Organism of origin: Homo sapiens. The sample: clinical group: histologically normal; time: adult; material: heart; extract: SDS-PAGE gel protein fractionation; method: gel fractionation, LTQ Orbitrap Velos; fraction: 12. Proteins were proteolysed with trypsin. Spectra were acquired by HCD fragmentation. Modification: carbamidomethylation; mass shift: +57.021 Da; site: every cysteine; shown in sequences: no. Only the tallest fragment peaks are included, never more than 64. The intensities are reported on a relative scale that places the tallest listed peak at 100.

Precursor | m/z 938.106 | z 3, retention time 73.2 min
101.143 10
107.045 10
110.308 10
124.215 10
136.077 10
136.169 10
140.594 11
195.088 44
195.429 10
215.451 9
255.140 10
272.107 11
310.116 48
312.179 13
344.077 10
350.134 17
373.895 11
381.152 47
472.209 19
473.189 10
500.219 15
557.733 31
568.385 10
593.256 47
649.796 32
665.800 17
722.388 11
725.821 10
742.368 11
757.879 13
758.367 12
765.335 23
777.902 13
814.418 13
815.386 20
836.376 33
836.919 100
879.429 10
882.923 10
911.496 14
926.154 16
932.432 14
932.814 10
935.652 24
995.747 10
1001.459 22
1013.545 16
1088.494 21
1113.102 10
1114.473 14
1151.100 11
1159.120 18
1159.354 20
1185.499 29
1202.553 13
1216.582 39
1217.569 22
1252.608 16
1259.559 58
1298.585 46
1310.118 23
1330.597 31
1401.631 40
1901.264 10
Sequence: [Carbamyl]-GHDAPMIAYDALLAAGNSWTELCHR (0.99)
Formula: C121H182N36O38S2
Theoretical neutral mass: 2811.2857 Da
Explained intensity: 44%
Source protein: Inactive ADP-ribosyltransferase ARH2 (ADPRHL1, Q8NDY3)
Protein positions: 273-297
Taxon: Homo sapiens
Neutral mass: 2811.296 Da
Peak assignments: 1259.56 (y_10) | 593.26 (b_11++) | 1298.59 (b_12) | 1401.63 (y_12) | 836.38 (b_8) | 649.80 (b_12++) | 557.73 (b_10++) | 1330.60 (y_11) | 1185.50 (b_11) | 765.34 (b_7) | 1001.46 (y_7) | 1088.49 (y_8) | 815.39 (y_6) | 472.21 (y_3) | 665.80 (y_11++) | 350.13 (internal AYD) | 500.22 (b_9++) | 932.43 (precursor-NH3+++) | 1114.47 (b_10) | 312.18 (y_2) | 1202.55 (y_9) | 814.42 (y_14++) | 136.08 (immonium Y)